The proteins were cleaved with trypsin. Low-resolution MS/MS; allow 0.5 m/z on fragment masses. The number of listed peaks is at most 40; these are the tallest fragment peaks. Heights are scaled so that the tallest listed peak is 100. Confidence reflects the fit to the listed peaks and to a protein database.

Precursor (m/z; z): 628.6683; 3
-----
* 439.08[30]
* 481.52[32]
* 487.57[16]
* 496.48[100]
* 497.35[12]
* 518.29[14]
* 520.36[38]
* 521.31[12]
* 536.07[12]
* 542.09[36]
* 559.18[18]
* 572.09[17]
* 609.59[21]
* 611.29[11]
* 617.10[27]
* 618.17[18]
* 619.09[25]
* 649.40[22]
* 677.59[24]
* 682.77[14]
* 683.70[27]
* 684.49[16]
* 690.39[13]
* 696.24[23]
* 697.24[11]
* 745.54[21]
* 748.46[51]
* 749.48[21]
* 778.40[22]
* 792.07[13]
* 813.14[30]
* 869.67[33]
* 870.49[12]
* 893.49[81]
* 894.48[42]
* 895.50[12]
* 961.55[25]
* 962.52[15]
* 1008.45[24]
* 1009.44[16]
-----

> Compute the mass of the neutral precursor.
Take the m/z, subtract 1.00728, multiply what remains by 3, and you get 1882.983 Da.

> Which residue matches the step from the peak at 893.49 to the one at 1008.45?
The step is 114.96; aspartate (D) has residue mass 115.03 and matches it.

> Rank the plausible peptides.
1. FVRDFLDDKVEPYLK (confidence 0.99)

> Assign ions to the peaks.
y7++ 439.08, y8++ 496.48, b4+ 518.29, y4+ 520.36, y4+ M+1 521.31, y5+ 649.40, y6+ 748.46, y6+ M+1 749.48, b6+ 778.40, b13++ 813.14, b14++ 869.67, b7+ 893.49, b7+ M+1 894.48, b8+ 1008.45, b8+ M+1 1009.44

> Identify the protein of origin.
Protein disulfide-isomerase (CGI_10011652, K1Q7T5), residues 339 to 353 (not unique: other genes encoding it, 7).

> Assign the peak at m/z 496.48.
The ion y8++ gives the peak at m/z 496.48; it corresponds to the last 8 residues (DKVEPYLK), charge 2+.